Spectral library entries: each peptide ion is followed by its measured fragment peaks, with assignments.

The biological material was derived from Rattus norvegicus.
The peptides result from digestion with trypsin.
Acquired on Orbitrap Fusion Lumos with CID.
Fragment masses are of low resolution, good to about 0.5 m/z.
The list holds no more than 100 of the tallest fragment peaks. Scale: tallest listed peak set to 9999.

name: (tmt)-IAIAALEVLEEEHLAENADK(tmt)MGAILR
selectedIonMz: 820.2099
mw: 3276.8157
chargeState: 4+
mz_values: [376.3, 456.4, 505.8, 509.4, 589.9, 598.3, 627.0, 660.3, 669.5, 670.5, 713.3, 723.7, 733.5, 746.9, 751.8, 755.4, 757.1, 759.6, 760.5, 764.2, 765.3, 772.0, 774.3, 775.3, 776.3, 779.5, 782.6, 783.7, 784.9, 788.2, 789.4, 790.2, 790.9, 792.3, 796.5, 798.6, 799.6, 800.6, 802.4, 803.5, 804.5, 806.6, 807.9, 809.8, 811.2, 824.6, 843.5, 851.3, 863.4, 874.1, 881.3, 884.4, 885.1, 888.5, 889.6, 893.4, 903.0, 905.7, 908.2, 910.6, 911.7, 912.7, 916.9, 917.8, 930.9, 935.6, 940.6, 942.2, 947.3, 949.3, 950.3, 951.3, 955.9, 959.9, 965.2, 968.3, 971.6, 972.6, 973.9, 978.4, 981.6, 991.6, 998.0, 1004.9, 1010.7, 1013.8, 1017.7, 1023.7, 1024.6, 1035.5, 1041.6, 1042.5, 1050.7, 1069.4, 1078.3, 1079.2, 1080.5, 1131.3, 1134.9, 1184.3]
intensity_values: [1876, 2322, 2447, 5805, 1691, 1940, 1354, 1286, 4414, 2171, 1601, 2356, 1476, 1319, 1417, 1467, 1977, 9999, 1933, 1781, 1355, 1706, 1826, 2485, 1583, 1343, 3442, 2060, 8554, 1723, 2702, 1379, 1794, 2282, 1869, 2405, 1404, 2092, 4934, 1695, 1911, 2007, 3266, 1946, 3242, 2051, 1482, 1399, 2164, 1533, 3747, 4472, 4011, 1420, 2895, 1454, 1587, 1312, 1428, 2127, 6005, 2392, 2861, 1819, 1286, 1959, 1814, 1273, 1285, 4062, 1407, 1462, 1474, 2438, 1274, 1460, 1565, 1825, 1479, 1368, 1891, 1360, 2007, 1474, 3217, 6445, 1764, 2210, 1372, 2490, 2885, 1878, 1371, 2810, 7026, 1780, 1460, 3474, 5932, 1584]
ion: [null, null, null, "y7^2 or b3-H2O", null, "b4", null, "y6", "b5", "b5+i", null, null, null, null, null, null, null, "y12^2", null, null, null, null, null, null, null, null, "b6", "b6+i", null, null, null, null, null, null, null, null, null, null, null, null, null, null, null, null, null, "b13^2", null, null, null, null, "b14^2", "y14^2", null, null, null, null, null, null, null, null, "b7", "b7+i", "b15^2", null, null, null, null, null, null, "y15^2", null, null, null, null, null, null, null, null, null, null, null, null, null, null, "b8", "y16^2", "y7", null, null, null, null, null, null, null, "y17^2", null, null, "b19^2", "y18^2", "y19^2"]
Probability: 0.99